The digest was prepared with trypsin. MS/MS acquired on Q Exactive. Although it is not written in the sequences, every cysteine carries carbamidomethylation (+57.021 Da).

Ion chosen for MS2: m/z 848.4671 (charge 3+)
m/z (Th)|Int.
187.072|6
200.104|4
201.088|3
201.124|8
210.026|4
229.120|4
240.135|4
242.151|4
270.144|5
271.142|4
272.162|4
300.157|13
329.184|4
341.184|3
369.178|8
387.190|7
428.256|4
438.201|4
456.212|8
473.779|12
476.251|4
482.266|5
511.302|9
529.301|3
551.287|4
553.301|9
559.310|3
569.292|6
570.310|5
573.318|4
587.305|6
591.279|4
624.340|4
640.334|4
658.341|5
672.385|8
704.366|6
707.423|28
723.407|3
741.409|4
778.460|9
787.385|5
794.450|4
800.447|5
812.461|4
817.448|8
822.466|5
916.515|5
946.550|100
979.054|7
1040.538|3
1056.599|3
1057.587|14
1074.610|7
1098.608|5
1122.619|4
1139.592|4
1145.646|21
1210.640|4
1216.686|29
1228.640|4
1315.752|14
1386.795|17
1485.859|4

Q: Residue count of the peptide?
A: The peptide is 26 residues long.

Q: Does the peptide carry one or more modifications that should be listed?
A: Nope.

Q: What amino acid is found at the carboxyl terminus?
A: Lysine, i.e. K.

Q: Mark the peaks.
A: y4 (511.302); y6 (707.423); y7 (778.460); y9 (946.550); y9++ (473.779); y10 (1074.610); y11 (1145.646); y12 (1216.686); y13 (1315.752); y14 (1386.795); y15 (1485.859); y17++ (822.466); y20++ (979.054); y23++ (1122.619); b2 (187.072); b3 (300.157); b4 (387.190); b6 (587.305); b7 (658.341); b8 (787.385); b13 (1228.640); y10-NH3 (1057.587); y10-NH3++ (529.301); b4-H2O (369.178); b5-H2O (456.212); b6-H2O (569.292); b7-H2O (640.334); b11-H2O (1040.538); b12-H2O (1139.592); b13-H2O (1210.640); a3 (272.162); a6 (559.310); internal-AQ (200.104); internal-AE (201.088); internal-LS (201.124); internal-DL (229.120); internal-PAA (240.135); internal-AVA (242.151); internal-AAQ (271.142); internal-GTVA (329.184); internal-PAAPVH (573.318)

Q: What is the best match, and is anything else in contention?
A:
1. ADLSSLAELGTVAVAAQPAAPVHVQK - confident, 99%
Probable co-eluting peptide: GCPVVVGAQETEAAQQVLIDTAER [z=3] - y4 (476.251); y5 (591.279); y7 (817.448); y8 (916.515)